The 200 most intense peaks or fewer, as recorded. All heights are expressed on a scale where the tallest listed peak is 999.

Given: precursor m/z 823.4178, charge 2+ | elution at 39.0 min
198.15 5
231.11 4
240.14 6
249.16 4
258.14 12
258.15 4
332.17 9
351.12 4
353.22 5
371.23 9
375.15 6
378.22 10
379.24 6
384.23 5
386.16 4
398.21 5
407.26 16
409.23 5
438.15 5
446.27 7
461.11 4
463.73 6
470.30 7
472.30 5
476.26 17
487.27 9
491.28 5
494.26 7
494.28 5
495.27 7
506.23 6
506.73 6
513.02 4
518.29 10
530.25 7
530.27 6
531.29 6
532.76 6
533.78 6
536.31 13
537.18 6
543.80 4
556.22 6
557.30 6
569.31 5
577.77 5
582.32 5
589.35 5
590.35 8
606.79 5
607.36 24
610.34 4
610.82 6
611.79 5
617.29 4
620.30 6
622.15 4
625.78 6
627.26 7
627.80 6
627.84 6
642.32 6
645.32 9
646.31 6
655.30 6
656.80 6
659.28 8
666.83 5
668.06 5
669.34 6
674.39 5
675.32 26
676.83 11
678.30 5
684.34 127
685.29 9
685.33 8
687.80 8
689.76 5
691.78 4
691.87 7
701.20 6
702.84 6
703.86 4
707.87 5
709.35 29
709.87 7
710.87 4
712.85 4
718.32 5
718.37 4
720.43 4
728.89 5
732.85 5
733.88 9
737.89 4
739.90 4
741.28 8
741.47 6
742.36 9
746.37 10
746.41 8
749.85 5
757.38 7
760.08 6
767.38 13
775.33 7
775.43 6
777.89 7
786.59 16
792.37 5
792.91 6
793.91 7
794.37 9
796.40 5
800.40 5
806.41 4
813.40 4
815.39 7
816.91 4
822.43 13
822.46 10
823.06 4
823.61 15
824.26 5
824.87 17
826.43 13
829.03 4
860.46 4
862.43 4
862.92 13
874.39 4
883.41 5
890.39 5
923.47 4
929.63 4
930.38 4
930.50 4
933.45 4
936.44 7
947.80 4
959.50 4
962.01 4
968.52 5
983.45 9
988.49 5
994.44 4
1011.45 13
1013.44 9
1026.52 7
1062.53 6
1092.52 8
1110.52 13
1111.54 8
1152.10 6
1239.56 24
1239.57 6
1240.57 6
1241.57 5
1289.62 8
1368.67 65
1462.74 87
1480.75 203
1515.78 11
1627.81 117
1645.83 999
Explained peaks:
371.23,EKI internal
379.24,KHL internal
407.26,y3
470.30,VEKI internal
476.26,b4-18
494.28,b4
506.23,b8^2+
506.73,b8^2+ iso1
518.29,y4-18
536.31,y4
607.36,b5
645.32,y10^2+
675.32,b11-18^2+
684.34,b11^2+
709.35,y11^2+
746.41,y6-18
767.38,b6
862.43,y7-17
983.45,a8
994.44,b8-17
1011.45,b8
1092.52,b9-18
1110.52,b9
1239.56,b10
1240.57,b10 iso1
1241.57,b10 iso2
1289.62,y10
1462.74,b12-18
1480.75,b12
Likeliest peptide: EVKHLC[Carbamidomethyl]DEVEKIF (confident, 99%)
Chemical formula: C73H116N18O23S
Matched intensity: 26%
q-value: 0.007
Precursor neutral mass: 1644.821 Da
Order not shown by the fragments: E1-V2, D7-E8

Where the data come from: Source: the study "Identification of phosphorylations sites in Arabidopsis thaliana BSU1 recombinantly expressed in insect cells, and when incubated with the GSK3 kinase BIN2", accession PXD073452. The sample comes from Arabidopsis thaliana. Protein cleavage by chymotrypsin.